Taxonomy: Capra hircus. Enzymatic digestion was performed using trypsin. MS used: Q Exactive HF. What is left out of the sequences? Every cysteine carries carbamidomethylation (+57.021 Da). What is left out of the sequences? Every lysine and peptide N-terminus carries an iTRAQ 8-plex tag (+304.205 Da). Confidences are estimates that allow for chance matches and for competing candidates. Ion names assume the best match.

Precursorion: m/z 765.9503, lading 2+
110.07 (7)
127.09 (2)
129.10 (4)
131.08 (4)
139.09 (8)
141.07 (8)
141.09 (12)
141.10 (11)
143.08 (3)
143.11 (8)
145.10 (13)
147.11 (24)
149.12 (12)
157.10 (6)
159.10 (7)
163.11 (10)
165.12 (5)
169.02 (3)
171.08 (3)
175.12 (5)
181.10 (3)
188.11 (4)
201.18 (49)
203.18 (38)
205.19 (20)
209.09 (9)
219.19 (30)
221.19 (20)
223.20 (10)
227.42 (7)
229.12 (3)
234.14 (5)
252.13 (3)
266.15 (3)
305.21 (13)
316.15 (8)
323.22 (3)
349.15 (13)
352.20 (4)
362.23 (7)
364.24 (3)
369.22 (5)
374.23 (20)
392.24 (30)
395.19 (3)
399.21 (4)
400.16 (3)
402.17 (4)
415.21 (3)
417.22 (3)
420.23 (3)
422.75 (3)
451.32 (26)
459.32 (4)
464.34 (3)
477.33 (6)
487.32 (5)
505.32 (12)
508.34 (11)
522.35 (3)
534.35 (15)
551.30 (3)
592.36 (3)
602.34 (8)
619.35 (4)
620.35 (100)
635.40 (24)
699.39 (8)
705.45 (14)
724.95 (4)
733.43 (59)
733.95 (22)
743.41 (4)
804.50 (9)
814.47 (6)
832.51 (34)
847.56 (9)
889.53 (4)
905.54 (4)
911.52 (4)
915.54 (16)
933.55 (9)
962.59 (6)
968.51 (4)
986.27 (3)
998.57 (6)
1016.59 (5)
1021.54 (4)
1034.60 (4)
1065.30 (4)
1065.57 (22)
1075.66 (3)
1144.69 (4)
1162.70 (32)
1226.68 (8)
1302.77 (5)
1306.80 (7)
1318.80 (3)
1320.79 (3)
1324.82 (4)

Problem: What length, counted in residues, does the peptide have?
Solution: The peptide is 8 residues long.

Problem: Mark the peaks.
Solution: 364.24 a1+; 392.24 b1+; 451.32 y1+; 477.33 a2+; 487.32 b2-H2O+; 505.32 b2+; 534.35 y2-CH4SO+; 592.36 a3+; 602.34 b3-H2O+; 620.35 b3+; 635.40 y3-CH4SO+; 699.39 y3+; 733.43 b4+; 733.95 precursor-CH4SO++; 832.51 b5+; 915.54 b6-H2O+; 933.55 b6+; 1016.59 b7-CH4SO+; 1075.66 y7-CH4SO+

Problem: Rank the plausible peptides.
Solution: SLDLVTM[+15.9949]K
Match confidence: 0.99

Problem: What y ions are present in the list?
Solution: y1 and y3.

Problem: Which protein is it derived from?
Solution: Septin-type G domain-containing protein (A0A8C2SFU0), residues 199 to 206 (shared; other genes: 4).

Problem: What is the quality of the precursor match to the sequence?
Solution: The error is -5.7 ppm relative to the theoretical m/z of 765.9547.